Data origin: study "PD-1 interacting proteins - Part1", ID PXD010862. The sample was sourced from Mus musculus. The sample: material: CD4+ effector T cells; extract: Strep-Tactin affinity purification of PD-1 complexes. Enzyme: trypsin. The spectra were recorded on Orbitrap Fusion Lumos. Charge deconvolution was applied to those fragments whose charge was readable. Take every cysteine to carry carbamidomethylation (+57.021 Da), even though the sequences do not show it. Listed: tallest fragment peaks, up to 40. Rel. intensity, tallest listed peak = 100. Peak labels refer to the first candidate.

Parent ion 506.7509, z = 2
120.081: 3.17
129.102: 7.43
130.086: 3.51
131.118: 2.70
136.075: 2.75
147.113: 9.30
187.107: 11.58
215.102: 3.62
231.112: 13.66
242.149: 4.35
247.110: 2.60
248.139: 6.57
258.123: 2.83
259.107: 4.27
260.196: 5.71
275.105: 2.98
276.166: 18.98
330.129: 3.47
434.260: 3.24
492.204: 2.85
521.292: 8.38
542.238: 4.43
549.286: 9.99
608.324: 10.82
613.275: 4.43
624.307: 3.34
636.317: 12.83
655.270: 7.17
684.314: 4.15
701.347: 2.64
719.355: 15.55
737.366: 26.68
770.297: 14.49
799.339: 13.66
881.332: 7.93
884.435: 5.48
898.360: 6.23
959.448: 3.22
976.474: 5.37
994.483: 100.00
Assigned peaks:
147.113 y1 +K
260.196 y2 +I
434.260 y4 +SS
521.292 y5 +S
636.317 y6 +S[Formyl]
737.366 y7 +T
884.435 y8 +F
492.204 b4
129.102 y1-H2O
130.086 y1-NH3
719.355 y7-H2O
258.123 b2-H2O
259.107 b2-NH3
248.139 a2
120.081 imm(F)
Match: QFTS[Formyl]SSSIK
P(correct): 40%
Alternative assignments: QFT[Formyl]SSSSIK 30%; QFTSS[Formyl]SSIK 20%; anything else 10%
Precursor neutral mass: 1011.487 Da